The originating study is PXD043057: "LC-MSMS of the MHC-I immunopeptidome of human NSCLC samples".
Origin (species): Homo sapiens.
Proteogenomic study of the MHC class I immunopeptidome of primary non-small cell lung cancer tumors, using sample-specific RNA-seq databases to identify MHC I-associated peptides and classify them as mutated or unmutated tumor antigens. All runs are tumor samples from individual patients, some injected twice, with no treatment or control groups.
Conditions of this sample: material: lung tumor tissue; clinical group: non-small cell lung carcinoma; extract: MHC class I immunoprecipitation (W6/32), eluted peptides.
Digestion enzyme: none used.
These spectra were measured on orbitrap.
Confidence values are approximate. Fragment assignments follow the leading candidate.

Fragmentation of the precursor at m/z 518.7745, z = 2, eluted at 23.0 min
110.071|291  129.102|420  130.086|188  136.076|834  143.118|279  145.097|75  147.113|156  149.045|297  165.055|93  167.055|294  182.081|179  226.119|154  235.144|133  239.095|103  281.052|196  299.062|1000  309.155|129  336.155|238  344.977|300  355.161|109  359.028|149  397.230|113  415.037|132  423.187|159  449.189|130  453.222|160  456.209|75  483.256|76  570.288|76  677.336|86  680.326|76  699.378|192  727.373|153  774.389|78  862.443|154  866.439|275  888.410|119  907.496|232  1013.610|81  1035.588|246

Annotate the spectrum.
147.11 y1, 866.44 y7, 483.26 y8++, 727.37 b7, 129.10 y1-H2O, 130.09 y1-NH3, 143.12 a2, 699.38 a7, 136.08 imm Y

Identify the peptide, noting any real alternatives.
AVDDRGLYK - 0.99

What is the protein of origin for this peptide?
Signal peptidase complex catalytic subunit SEC11A (SEC11A, P67812), residues 119 to 127; number of other genes with the same peptide: 1.

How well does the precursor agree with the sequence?
Referenced to the computed m/z of 518.7747, the error is -0.4 ppm.